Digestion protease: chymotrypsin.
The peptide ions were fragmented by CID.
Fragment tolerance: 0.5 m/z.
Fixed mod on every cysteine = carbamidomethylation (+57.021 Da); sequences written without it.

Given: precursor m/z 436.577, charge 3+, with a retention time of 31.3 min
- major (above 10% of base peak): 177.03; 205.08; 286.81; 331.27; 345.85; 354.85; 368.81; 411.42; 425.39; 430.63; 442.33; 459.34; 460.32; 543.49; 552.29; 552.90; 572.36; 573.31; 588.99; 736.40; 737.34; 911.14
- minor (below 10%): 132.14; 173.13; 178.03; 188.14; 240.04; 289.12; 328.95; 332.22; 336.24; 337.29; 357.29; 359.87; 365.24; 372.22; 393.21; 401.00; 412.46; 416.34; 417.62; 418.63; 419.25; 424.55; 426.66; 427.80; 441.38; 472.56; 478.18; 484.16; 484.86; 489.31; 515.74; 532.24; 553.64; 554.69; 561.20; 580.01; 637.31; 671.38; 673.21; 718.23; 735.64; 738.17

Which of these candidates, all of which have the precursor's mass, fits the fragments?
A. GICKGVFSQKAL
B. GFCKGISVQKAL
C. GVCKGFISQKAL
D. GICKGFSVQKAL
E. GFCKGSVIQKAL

The answer is GFCKGSVIQKAL, option E. Compare the matched b and y ions: 7 for A, 12 for B, 7 for C, 8 for D and 18 for E.

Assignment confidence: 0.99
Fragment annotation:
- y(1) +L, 132.14
- y(3) +KA, 331.27
- y(4) +Q, 459.34
- y(5) +I, 572.36
- y(5)^2+, 286.81
- y(6) +V, 671.38
- y(6)^2+, 336.24
- y(9)^2+ +KGS, 472.56
- y(10)^2+ +C, 552.29
- b(2) +GF, 205.08
- b(3) +C, 365.24
- b(6) +KGS, 637.31
- b(7) +V, 736.40
- b(8)^2+ +I, 425.39
- b(9)^2+ +Q, 489.31
- b(11)^2+ +KA, 588.99
- y(4)-H2O, 441.38
- y(4)-NH3, 442.33
- y(10)-H2O^2+, 543.49
- b(5)-H2O, 532.24
- a(2), 177.03
- b(7)^2+ or y(10)^3+, 368.81
- parent-H2O^3+, 430.63
- y(4) isotope, 460.32
- y(5) isotope, 573.31
- b(7) isotope, 737.34